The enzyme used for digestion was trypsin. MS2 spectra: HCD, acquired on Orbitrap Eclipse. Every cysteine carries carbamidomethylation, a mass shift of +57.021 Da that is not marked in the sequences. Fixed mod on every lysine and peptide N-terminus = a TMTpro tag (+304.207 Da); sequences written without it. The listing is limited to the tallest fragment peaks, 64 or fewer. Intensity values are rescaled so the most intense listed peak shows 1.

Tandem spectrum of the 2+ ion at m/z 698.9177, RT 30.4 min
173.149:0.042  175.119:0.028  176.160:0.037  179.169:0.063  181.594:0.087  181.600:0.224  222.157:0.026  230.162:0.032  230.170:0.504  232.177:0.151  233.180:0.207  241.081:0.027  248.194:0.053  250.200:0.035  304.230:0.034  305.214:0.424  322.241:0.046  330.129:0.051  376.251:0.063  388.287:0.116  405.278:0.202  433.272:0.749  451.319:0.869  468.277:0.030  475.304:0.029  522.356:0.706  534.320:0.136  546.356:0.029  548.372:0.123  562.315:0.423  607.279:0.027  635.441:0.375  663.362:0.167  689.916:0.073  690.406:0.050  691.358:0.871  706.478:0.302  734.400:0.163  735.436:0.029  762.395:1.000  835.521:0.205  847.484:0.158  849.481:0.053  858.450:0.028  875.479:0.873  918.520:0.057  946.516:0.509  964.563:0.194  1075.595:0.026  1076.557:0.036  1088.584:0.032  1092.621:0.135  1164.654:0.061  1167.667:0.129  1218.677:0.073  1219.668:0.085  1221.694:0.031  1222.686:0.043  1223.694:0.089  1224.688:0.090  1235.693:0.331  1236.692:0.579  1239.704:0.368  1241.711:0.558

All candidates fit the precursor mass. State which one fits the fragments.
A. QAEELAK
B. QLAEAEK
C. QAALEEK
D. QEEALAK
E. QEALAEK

QEEALAK, labeled D. Matching b and y ions: 8 for A, 5 for B, 4 for C, 12 for D and 6 for E.

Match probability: 99%
Fragment matches:
- 305.21: intact tag
- 330.13: internal EEA
- 405.28: a1
- 433.27: b1
- 451.32: y1
- 522.36: y2
- 534.32: a2
- 562.32: b2
- 635.44: y3
- 663.36: a3
- 689.92: precursor-H2O++
- 690.41: precursor-NH3++
- 691.36: b3
- 706.48: y4
- 734.40: a4
- 762.40: b4
- 835.52: y5
- 847.48: a5
- 858.45: b5-NH3
- 875.48: b5
- 918.52: a6
- 946.52: b6
- 964.56: y6